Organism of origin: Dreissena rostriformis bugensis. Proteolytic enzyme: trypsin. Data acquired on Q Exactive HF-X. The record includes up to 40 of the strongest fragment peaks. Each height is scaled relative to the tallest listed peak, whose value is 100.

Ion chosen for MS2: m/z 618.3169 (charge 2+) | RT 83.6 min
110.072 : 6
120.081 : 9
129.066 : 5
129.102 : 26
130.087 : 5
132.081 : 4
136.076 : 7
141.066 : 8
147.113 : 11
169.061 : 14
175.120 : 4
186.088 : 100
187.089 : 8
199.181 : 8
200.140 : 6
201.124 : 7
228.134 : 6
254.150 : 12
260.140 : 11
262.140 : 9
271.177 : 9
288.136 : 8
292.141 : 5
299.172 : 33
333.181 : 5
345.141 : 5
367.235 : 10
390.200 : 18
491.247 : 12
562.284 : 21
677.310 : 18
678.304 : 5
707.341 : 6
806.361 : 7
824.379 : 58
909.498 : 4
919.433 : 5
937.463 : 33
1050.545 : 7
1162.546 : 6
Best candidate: ANIIFDATGADK (confidence 99%)
Theoretical neutral mass: 1234.6194 Da; Share of listed intensity explained: 78%; Bond coverage: 10 of 11; Protein: Uncharacterized protein (DPMN_171461, A0A9D4IFL1); Residues: 4162-4173; Measured neutral mass: 1234.619 Da
Explained peaks: {"b2": 186.088, "y8": 824.379, "y9": 937.463, "b3": 299.172, "y1-H2O": 129.102, "y6": 562.284, "y4": 390.200, "y7": 677.310, "b2-NH3": 169.061, "y5": 491.247, "y1": 147.113, "a3": 271.177, "immonium F": 120.081, "y2": 262.140, "b2 isotope": 187.089, "y10": 1050.545, "y8-H2O": 806.361, "int NI": 228.134, "int NI-CO": 200.140, "y1-NH3": 130.087, "y3": 333.181, "int GA": 129.066, "int DATG": 345.141}